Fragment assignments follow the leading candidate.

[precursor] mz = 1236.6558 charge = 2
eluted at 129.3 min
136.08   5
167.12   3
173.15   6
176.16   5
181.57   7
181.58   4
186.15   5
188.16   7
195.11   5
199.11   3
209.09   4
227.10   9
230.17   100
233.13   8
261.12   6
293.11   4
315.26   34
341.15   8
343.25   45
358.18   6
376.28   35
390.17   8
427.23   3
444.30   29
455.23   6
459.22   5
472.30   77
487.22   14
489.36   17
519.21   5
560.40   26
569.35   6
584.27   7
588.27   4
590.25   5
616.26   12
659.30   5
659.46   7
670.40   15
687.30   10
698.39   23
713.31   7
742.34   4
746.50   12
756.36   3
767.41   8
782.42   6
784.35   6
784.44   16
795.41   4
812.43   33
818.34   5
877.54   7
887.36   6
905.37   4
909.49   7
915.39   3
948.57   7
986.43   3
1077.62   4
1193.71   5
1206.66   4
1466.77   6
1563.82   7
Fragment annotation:
376.28: y1 +K[TMT6plex]
489.36: y2 +L
560.40: y3 +A
659.46: y4 +V
746.50: y5 +S
877.54: y6 +M
948.57: y7 +A
1077.62: y8 +E
1206.66: y9 +E
1466.77: y11 +PY
1563.82: y12 +P
782.42: y12++
343.25: b1 +[TMT6plex]-L
472.30: b2 +E
569.35: b3 +P
698.39: b4 +E
812.43: b5 +N
909.49: b6 +P
795.41: b5-NH3
315.26: a1
444.30: a2
670.40: a4
784.44: a5
167.12: int PP-CO
195.11: int PP
199.11: int EP-CO
209.09: int EP-H2O
227.10: int EP
233.13: int PY-CO
261.12: int PY
293.11: int YE
341.15: int PEN
358.18: int PPY
390.17: int PYE
455.23: int PPPY
487.22: int PPYE
519.21: int PYEE
584.27: int PPPYE
590.25: int PYEEA
616.26: int PPYEE
687.30: int PPYEEA
713.31: int PPPYEE
136.08: imm Y
230.17: tag ion
First choice: [TMT6plex]-LEPENPPPYEEAMSVALK[TMT6plex] - 0.99
Modified residues: a TMT 6/10/11-plex tag on the N-terminus and a TMT 6/10/11-plex tag on K18
Elemental formula: C106[13C]8H180N22[15N]2O34S
Monoisotopic mass: 2471.3024 Da
Matched intensity: 87%
Cleavages seen: 16 of 17
Protein match: Reticulon-4 (Rtn4, Q99P72)
Protein positions: 630-647
Taxon: Mus musculus

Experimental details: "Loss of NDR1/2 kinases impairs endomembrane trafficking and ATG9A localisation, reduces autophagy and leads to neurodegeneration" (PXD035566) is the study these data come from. Source organism: Mus musculus. Recorded for this sample: strain: C57BL/6J background; material: hippocampus; time: postnatal day 20; extract: total proteome (phospho-enrichment flow-through), high-pH reversed-phase fraction; tmt mix: 5 control and 5 Ndr1/2 double knockout hippocampi; fraction: high-pH fraction 4. The protease used was trypsin. Fragmentation was carried out by HCD, with Orbitrap Eclipse as the instrument.